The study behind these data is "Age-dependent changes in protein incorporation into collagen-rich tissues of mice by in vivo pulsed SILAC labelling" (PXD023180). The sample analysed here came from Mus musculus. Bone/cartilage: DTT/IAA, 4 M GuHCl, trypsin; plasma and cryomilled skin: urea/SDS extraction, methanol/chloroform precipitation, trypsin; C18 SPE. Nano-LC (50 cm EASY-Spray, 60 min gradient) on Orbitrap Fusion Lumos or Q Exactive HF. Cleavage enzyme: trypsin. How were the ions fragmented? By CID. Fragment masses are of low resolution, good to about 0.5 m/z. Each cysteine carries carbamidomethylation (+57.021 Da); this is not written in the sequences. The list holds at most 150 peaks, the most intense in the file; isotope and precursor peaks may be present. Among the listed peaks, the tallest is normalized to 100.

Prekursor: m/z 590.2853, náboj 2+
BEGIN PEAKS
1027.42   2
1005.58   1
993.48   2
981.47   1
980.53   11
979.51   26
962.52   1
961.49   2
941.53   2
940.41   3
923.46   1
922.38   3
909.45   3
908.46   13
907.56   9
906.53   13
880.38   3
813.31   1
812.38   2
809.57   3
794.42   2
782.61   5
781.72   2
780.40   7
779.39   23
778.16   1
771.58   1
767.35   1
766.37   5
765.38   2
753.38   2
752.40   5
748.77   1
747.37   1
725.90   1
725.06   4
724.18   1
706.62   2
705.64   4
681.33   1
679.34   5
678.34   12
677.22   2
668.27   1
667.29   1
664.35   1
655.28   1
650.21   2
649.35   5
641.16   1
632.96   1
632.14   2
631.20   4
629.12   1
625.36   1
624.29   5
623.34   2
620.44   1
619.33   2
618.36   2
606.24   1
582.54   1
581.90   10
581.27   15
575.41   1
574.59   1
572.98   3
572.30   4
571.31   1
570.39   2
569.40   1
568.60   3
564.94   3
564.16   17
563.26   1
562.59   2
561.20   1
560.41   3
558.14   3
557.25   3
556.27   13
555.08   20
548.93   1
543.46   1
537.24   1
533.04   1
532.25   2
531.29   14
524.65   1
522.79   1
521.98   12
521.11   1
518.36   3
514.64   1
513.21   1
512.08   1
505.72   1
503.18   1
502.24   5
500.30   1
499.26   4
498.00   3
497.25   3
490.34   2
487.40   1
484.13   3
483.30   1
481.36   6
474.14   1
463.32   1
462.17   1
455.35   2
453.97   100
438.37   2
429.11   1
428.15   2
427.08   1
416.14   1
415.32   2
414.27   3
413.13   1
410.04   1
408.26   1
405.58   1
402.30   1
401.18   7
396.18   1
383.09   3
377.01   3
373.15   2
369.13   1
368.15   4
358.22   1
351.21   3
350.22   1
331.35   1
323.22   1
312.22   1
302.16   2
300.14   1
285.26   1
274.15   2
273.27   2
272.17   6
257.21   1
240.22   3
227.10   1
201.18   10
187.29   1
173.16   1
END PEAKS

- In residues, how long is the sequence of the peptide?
  Number of residues: 10.

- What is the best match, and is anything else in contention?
  AEAETFYQSK(+6) [0.99]

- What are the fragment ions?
  b2: 201.18
y2: 240.22
b3: 272.17
y3-NH3: 351.21
y3: 368.15
y3 iso1: 369.13
b4-H2O: 383.09
b4: 401.18
b4 iso1: 402.30
b5-H2O: 484.13
y8 2+: 490.34
b5: 502.24
b5 iso1: 503.18
y4: 531.29
y4 iso1: 532.25
y9 2+: 555.08
precursor-H2O 2+: 581.27
b6-H2O: 631.20
b6-H2O iso1: 632.14
b6: 649.35
b6 iso1: 650.21
y5: 678.34
y5 iso1: 679.34
y6: 779.39
y6 iso1: 780.40
b7: 812.38
b7 iso1: 813.31
y7: 908.46
y7 iso1: 909.45
b8-H2O: 922.38
b8-H2O iso1: 923.46
b8: 940.41
b8 iso1: 941.53
y8: 979.51
y8 iso1: 980.53

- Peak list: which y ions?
  y2, y3, y4, y5, y6, y7, y8 and y9.

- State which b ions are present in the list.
  b2, b3, b4, b5, b6, b7 and b8.